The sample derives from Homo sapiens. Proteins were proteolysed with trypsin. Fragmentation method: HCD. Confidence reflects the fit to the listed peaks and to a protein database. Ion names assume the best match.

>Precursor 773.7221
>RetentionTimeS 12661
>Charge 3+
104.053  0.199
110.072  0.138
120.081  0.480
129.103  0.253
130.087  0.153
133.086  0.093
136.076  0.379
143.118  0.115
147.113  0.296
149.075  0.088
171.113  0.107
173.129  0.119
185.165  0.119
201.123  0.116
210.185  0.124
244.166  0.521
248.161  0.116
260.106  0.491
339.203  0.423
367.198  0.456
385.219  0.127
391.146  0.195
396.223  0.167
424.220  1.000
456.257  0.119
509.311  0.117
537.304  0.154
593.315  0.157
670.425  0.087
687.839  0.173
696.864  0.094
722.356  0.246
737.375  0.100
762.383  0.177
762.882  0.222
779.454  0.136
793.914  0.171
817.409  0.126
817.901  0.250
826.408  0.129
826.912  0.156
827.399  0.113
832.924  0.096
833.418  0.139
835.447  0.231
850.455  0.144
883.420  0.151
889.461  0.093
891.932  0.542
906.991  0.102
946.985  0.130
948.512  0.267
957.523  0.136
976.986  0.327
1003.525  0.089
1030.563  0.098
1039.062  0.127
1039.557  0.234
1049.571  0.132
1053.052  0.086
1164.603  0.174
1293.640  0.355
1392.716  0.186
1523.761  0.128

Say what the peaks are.
147.113 y1+ +K, 248.161 y2+ +T, 385.219 y3+ +H, 456.257 y4+ +A, 593.315 y5+ +H, 722.356 y6+ +E, 835.447 y7+ +I, 1049.571 y9+ +TL, 1164.603 y10+ +D, 1293.640 y11+ +E, 1392.716 y12+ +V, 696.864 y12++, 1523.761 y13+ +M, 762.383 y13++, 826.408 y14++ +Q, 891.932 y15++ +M, 976.986 y17++ +GI, 367.198 b4+, 424.220 b5+ +G, 537.304 b6+ +I, 129.103 y1-H2O+, 130.087 y1-NH3+, 817.409 y14-H2O++, 817.901 y14-NH3++, 883.420 y15-NH3++, 339.203 a4+, 396.223 a5+, 509.311 a6+, 143.118 internal LG-CO, 171.113 internal LG, 260.106 internal MQ, 391.146 internal MQM, 104.053 imm(M), 110.072 imm(H), 762.882 y13++ isotope, 826.912 y14++ isotope

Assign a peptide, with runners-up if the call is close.
[Gln->pyro-Glu]-QAALGIMQMVEDTLIEHAHTK, 0.99

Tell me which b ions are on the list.
b4, b5 and b6.

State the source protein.
Insulin-degrading enzyme (IDE, P14735), residues 736 to 756.

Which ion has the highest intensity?
The ion observed at m/z 424.220 is b5+. It represents the first 5 residues (QAALG), charge 1+.